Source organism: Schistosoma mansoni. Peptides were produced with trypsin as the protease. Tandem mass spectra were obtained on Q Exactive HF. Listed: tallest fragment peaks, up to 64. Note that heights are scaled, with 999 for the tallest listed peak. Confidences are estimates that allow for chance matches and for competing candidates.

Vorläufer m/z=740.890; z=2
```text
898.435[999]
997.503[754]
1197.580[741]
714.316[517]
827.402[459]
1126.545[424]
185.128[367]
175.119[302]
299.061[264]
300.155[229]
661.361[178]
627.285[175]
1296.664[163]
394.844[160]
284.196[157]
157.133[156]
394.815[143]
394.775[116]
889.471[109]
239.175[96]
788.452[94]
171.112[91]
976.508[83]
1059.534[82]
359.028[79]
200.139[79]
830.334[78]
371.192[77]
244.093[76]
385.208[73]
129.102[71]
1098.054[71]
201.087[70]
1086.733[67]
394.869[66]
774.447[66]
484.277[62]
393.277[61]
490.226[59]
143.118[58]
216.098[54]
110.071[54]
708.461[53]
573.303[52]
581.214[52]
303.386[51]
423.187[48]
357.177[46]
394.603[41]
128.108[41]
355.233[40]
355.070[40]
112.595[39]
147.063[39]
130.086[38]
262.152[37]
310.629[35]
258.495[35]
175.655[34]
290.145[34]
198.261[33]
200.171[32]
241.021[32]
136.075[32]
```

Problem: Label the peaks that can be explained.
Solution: immonium H at 110.071, internal AV-CO at 143.118, a2 at 157.133, internal AV at 171.112, y1 at 175.119, b2 at 185.128, internal AE at 201.087, b3 at 284.196, y2 at 290.145, internal VAE at 300.155, b4 at 355.233, internal AVAE at 371.192, b5 at 484.277, y4 at 490.226, y5 at 627.285, y6 at 714.316, y7 at 827.402, y8 at 898.435, y9 at 997.503, y10 at 1126.545, y11 at 1197.580

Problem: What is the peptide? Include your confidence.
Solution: LAVAEVALSHAEDR (0.99)
Further peaks fit a co-eluting peptide: NELM[Oxidation]SDIATNISR/2 at m/z 740.36, with b2 at 244.093, y2 at 262.152, b3 at 357.177, y6 at 661.361, y7 at 774.447, y8 at 889.471, y9 at 976.508